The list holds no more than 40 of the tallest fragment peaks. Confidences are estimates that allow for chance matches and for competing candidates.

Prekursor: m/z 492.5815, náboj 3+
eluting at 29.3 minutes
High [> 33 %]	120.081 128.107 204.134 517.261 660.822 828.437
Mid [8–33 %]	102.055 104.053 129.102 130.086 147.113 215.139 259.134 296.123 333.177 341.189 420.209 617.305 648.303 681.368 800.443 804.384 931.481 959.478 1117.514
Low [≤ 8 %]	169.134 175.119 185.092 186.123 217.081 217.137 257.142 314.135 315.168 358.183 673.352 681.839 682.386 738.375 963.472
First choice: [Acetyl]-ISNRPAFMPSEGK
Conf.: 50%
Other contenders: [Acetyl]-LSNRPAFMPSEGK (confidence 50%)
Precursor neutral mass: 1474.723 Da
Fragment matches for the first candidate: {"immonium E": 102.055, "immonium M": 104.053, "immonium F": 120.081, "a1": 128.107, "y1-H2O": 129.102, "y1-NH3": 130.086, "y1": 147.113, "internal PS": 185.092, "y2-H2O": 186.123, "y2": 204.134, "a2": 215.139, "internal SE": 217.081, "b4 2+": 257.142, "y5 2+": 259.134, "internal PSE-H2O": 296.123, "internal PSE": 314.135, "y3-H2O": 315.168, "y3": 333.177, "b6 2+": 341.189, "internal SNR": 358.183, "y4": 420.209, "y5": 517.261, "y11 2+": 617.305, "y6": 648.303, "y12 2+": 660.822, "b6": 681.368, "prec 2+": 738.375, "a7": 800.443, "b7": 828.437, "a8": 931.481, "b8": 959.478}

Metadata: The sample material stems from Homo sapiens. Enzyme used for proteolysis: trypsin. Fragment ions were generated by HCD.